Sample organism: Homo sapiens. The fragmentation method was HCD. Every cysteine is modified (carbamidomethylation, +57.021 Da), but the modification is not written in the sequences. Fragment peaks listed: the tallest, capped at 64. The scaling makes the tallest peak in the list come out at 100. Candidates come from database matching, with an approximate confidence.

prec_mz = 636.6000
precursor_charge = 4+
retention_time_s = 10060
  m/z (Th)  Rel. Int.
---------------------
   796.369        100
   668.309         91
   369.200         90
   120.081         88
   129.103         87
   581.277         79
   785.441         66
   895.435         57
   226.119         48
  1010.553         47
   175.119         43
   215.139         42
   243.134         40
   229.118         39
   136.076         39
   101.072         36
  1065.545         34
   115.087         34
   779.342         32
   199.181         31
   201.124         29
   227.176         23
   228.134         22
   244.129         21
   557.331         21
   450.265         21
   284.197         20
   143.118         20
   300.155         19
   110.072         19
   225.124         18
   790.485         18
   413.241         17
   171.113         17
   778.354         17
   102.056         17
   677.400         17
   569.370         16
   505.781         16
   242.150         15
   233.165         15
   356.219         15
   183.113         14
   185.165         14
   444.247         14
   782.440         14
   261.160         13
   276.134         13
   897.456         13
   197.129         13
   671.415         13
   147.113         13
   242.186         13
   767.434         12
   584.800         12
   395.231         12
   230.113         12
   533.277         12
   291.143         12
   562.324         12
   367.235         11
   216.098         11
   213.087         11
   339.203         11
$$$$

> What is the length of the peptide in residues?
23 residues in total.

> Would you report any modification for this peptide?
No, none to report.

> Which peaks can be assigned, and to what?
101.072: immonium Q
102.056: immonium E
110.072: immonium H
143.118: internal-LG-CO
171.113: internal-LG
175.119: y1
199.181: internal-LL-CO
201.124: a2
213.087: internal-DP
215.139: internal-LE-CO
216.098: internal-QS
225.124: internal-LE-H2O
226.119: internal-PQ
227.176: internal-LL
228.134: internal-VQ
229.118: b2
242.150: internal-QL
242.186: internal-IK
243.134: internal-LE
284.197: internal-LGL
291.143: y5++
300.155: internal-ELG
339.203: internal-PQL
356.219: internal-LLE
369.200: y3
413.241: internal-LELG
444.247: internal-KVTD
505.781: b9++
533.277: y10++
562.324: b10++
569.370: b5
581.277: y5
668.309: y6
767.434: y14++
778.354: y7-H2O
779.342: y7-NH3
785.441: b7
796.369: y7
895.435: y8
1010.553: b9
1065.545: y10

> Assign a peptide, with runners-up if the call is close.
{"IDIKVTDPQLLELGLVQSPDGHR": "99%"}